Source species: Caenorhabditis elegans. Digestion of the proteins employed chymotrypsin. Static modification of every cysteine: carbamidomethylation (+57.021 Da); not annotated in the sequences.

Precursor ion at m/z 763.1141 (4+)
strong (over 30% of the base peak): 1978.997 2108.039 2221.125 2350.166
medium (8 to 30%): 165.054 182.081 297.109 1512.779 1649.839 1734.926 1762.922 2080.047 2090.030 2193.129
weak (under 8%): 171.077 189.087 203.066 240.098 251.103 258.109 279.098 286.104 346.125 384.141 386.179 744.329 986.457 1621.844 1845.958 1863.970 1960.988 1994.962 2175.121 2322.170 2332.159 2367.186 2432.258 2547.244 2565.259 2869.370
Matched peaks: y1 182.081, y2 297.109, y3 384.141, b4 386.179, b7 744.329, b9 986.457, b13 1512.779, b14 1649.839, b15 1762.922, b16 1863.970, b17 1978.997, b18 2108.039, b19 2221.125, b20 2350.166, b22 2565.259, y2-H2O 279.098, b16-H2O 1845.958, b17-H2O 1960.988, b18-H2O 2090.030, b20-H2O 2332.159, b22-H2O 2547.244, a14 1621.844, a15 1734.926, a18 2080.047, a19 2193.129, a20 2322.170, ST-H2O internal 171.077, ST internal 189.087, SD internal 203.066, EQ-H2O internal 240.098, EQ internal 258.109, TDE internal 346.125
Top candidate: GRGDQTEIEKRIEHITDEIEQSTSDY
Confidence in the match: 99%
Modified residues: none | Monoisotopic mass: 3048.4272 Da | Error: +0.0 ppm | Intensity explained: 93%